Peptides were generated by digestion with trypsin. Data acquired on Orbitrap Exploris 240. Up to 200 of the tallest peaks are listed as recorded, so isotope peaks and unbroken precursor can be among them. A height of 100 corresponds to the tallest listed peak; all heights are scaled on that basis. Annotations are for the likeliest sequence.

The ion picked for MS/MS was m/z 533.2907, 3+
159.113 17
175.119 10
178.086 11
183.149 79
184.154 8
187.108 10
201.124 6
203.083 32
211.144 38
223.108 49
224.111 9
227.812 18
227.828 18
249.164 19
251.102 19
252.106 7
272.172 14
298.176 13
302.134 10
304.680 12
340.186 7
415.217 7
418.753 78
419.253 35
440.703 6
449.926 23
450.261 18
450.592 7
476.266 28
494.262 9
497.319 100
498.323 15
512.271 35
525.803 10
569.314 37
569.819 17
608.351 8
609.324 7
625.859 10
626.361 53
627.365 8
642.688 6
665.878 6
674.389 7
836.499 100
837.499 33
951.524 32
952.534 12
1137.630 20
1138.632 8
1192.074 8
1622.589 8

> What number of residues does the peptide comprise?
A total of 14 residues.

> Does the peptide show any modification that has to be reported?
No reportable modification.

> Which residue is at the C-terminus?
R (arginine).

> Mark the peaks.
y1 (175.119) | y2 (272.172) | y4 (497.319) | y4++ (249.164) | y5 (626.361) | y7 (836.499) | y7++ (418.753) | y8 (951.524) | y8++ (476.266) | y9++ (525.803) | y10 (1137.630) | y10++ (569.314) | y11++ (625.859) | y12++ (674.389) | y12+++ (449.926) | b2 (251.102) | y5-H2O (608.351) | y5-H2O++ (304.680) | a2 (223.108) | int SV-CO (159.113) | int PL-CO (183.149) | int SV (187.108) | int LS (201.124) | int PL (211.144) | int SPL (298.176) | int SVD (302.134) | int PIE (340.186) | int LSVD (415.217) | int PLSVD (512.271) | int PLSVDP (609.324) | int PL-CO iso1 (184.154) | a2 iso1 (224.111) | b2 iso1 (252.106) | y7++ iso1 (419.253) | y12+++ iso1 (450.261) | y12+++ iso2 (450.592) | y4 iso1 (498.323) | y10++ iso1 (569.819) | y5 iso1 (627.365) | y7 iso1 (837.499) | y8 iso1 (952.534) | y10 iso1 (1138.632)

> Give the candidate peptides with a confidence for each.
YSPLSVDPIEPKPR, 0.99